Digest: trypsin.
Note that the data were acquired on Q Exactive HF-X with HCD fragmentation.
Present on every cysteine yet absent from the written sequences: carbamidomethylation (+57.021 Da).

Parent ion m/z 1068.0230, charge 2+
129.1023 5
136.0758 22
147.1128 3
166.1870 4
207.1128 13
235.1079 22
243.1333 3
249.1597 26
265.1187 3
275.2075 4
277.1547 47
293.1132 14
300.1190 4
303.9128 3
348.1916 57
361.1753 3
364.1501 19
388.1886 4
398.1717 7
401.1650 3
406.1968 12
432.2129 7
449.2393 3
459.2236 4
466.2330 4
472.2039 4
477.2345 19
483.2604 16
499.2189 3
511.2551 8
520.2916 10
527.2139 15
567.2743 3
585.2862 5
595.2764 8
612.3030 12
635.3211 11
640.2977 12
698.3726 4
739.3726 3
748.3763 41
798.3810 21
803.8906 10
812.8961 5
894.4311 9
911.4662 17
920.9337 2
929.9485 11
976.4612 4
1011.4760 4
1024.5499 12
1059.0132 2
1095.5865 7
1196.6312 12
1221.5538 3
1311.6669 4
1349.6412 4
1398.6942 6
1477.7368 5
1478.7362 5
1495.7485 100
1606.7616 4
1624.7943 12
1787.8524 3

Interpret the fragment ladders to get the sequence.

The precursor appears at m/z 1068.0230 with charge 2+; its neutral mass is 2134.031 Da.

Here is the y series, read from the C-terminus and starting from water plus a proton (19.018):
y1 147.1128: +128.0950 = K
y2 275.2075: +128.0947 = K
y4 520.2916: +245.0841 = possibly M + N
y5 635.3211: +115.0295 = D
y6 798.3810: +163.0599 = Y
y7 911.4662: +113.0852 = L/I
y8 1024.5499: +113.0837 = L/I
y9 1095.5865: +71.0366 = A
y10 1196.6312: +101.0447 = T
y11 1311.6669: +115.0357 = D
y12 1398.6942: +87.0273 = S
y13 1495.7485: +97.0543 = P
y14 1624.7943: +129.0458 = E
y15 1787.8524: +163.0581 = Y
Taking the last y ion from MH+ leaves 347.19 = an open gap

b series read N-terminus first; origin at a proton (1.007):
b2 277.1547: +276.1474 = possibly L/I + Y
b3 348.1916: +71.0369 = A
b4 511.2551: +163.0635 = Y
b5 640.2977: +129.0426 = E

What the steps support is <276.1474>AYEPSDTALLYD<245.0841>KK; they leave the rest open. I and L are not distinguished.

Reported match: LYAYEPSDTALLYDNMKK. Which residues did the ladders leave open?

Gap 276.1474 -> LY (276.147)
Gap 245.0841 -> NM (245.083)
Whole peptide: calculated 2134.029 Da, measured 2134.031.

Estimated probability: 99%
What each peak is: 1495.75 (y13), 348.19 (b3), 277.15 (b2), 748.38 (y13++), 249.16 (a2), 235.11 (internal YA), 136.08 (Imm-Y), 798.38 (y6), 364.15 (internal AYE), 911.47 (y7), 483.26 (a4), 527.21 (internal YAYE), 293.11 (internal YE), 207.11 (internal YA-CO), 640.30 (b5), 612.30 (a5), 1196.63 (y10), 1624.79 (y14), 1024.55 (y8), 929.95 (y16++), 635.32 (y5), 520.29 (y4), 803.89 (y14-H2O++), 894.43 (y15++), 511.26 (b4), 398.17 (internal YAY), 1095.59 (y9), 1398.69 (y12), 1478.74 (y13-H2O isotope), 585.29 (internal PSDTAL), 1477.74 (y13-H2O), 812.90 (y14++), 129.10 (y1-H2O), 1311.67 (y11), 275.21 (y2), 300.12 (internal PSD), 1011.48 (y17++), 472.20 (internal PSDTA), 265.12 (internal YE-CO), 1787.85 (y15), 739.37 (y13-H2O++), 147.11 (y1), 401.17 (internal PSDT), 1059.01 (p-H2O++)